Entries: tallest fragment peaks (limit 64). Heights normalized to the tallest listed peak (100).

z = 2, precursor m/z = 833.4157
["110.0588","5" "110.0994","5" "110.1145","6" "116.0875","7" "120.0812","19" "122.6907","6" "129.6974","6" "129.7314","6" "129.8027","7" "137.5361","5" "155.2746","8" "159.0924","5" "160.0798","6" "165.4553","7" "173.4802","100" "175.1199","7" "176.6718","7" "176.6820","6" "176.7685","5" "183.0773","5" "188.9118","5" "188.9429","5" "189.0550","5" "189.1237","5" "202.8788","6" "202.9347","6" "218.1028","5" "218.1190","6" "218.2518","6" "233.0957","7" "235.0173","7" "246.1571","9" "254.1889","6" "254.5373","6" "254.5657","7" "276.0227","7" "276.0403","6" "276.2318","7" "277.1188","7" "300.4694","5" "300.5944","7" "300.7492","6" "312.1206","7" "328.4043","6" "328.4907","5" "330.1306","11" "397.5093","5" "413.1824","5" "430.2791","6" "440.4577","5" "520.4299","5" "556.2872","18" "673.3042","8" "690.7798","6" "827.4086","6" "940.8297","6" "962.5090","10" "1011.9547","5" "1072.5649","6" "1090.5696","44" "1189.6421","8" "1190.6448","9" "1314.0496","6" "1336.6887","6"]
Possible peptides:
1. EAEFVQQFEQALAR - 99%
Formula: C74H112N20O24; Calculated mass: 1664.8158 Da; Share of listed intensity explained: 25%; Cleavages seen: 7 of 13; Protein: Nucleotide-binding protein DVU_1631 (DVU_1631, Q72BK4); Organism: Nitratidesulfovibrio vulgaris; Order taken from the database: E1-E3, Q7-Q10, A11-L12
Fragment matches: [(175.1199, "y1+ +R"), (246.1571, "y2+ +A"), (430.2791, "y4+ +AL"), (962.5090, "y8+"), (1090.5696, "y9+ +Q"), (1189.6421, "y10+ +V"), (330.1306, "b3+ +EAE"), (1072.5649, "y9-H2O+"), (183.0773, "b2-H2O+"), (312.1206, "b3-H2O+"), (120.0812, "Imm-F"), (1190.6448, "y10+ M+1")]

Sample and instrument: The sample was obtained from Nitratidesulfovibrio vulgaris str. Hildenborough. Sample details: strain: Hildenborough DSM 644; material: whole cell pellet; treatment: no sulfamethoxazole; dose: 0 µM; medium: hydrogen, acetate, sulfate; time: day 31, late stationary phase; extract: tryptic digest of crude extract. The digest was prepared with trypsin. The instrument was Orbitrap Fusion, and the fragmentation method was HCD.